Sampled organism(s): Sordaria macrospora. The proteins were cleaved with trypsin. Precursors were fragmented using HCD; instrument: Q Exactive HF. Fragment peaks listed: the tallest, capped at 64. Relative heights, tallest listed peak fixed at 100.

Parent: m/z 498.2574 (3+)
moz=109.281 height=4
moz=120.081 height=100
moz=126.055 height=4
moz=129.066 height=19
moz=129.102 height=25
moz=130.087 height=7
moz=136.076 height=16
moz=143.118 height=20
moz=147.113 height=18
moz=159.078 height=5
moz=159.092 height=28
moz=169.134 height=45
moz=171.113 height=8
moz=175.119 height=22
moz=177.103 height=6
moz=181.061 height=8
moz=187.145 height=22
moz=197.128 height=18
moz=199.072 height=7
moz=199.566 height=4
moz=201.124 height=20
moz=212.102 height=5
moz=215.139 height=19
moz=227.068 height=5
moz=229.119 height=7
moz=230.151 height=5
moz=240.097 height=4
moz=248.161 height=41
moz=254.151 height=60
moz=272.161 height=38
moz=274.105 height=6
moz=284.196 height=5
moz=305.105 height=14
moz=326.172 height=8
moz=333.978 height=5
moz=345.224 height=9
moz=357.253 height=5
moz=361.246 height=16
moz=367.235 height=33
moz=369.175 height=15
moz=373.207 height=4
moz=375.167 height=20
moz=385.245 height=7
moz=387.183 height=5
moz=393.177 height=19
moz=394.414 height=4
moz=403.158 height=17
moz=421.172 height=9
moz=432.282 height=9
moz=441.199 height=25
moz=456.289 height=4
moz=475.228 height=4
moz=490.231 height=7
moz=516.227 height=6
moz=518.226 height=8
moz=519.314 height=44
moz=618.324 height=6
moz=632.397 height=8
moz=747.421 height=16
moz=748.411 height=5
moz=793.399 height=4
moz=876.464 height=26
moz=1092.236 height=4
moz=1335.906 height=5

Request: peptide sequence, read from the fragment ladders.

Precursor neutral mass is 1491.750 Da (m/z 498.2574, charge state 3+).

y-ion ladder, read starting at the C-terminus, from H2O plus a proton (19.018):
y1 147.113: +128.095 = K
y2 248.161: +101.048 = T
y3 361.246: +113.085 = L/I
y4 432.282: +71.036 = A
y5 519.314: +87.032 = S
y6 632.397: +113.083 = L/I
y7 747.421: +115.024 = D
y8 876.464: +129.043 = E
Remainder from the last y ion to MH+: 616.29 = a gap, left open

Reading the b ions from the N-terminus, with a proton (1.007) as the start:
b? 274.105: +273.098 = maybe C(+57.02) + L/I, or S + W; order not shown
b? 421.172: +147.067 = F
b? 518.226: +97.054 = P

Joining the ladders at b 518.226 and y 876.464: 99.07 = V

The steps fix {273.098}FPVEDLSALTK, where a mass stands for residues that they leave open. Each L may be isoleucine.

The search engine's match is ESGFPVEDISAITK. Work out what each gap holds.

ESG accounts for the 273.098 gap (calc. 273.096).
Total: 1491.746 Da calculated, 1491.750 Da from the precursor.

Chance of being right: 99%
Labelled peaks:
- immonium F, 120.08
- ISA-18 internal, 254.15
- y5, 519.31
- y2, 248.16
- ISA internal, 272.16
- y8, 876.46
- PVED internal, 441.20
- y1-18, 129.10
- a4, 393.18
- y1, 147.11
- b4-18, 403.16
- y3, 361.25
- y7, 747.42
- y4, 432.28
- b4, 421.17
- y6, 632.40
- PVE internal, 326.17
- b5, 518.23
- ISAI internal, 385.25
- y1-17, 130.09
- a5, 490.23
- b2-18, 199.07
- b3, 274.11
- y2-18, 230.15
- SAIT internal, 373.21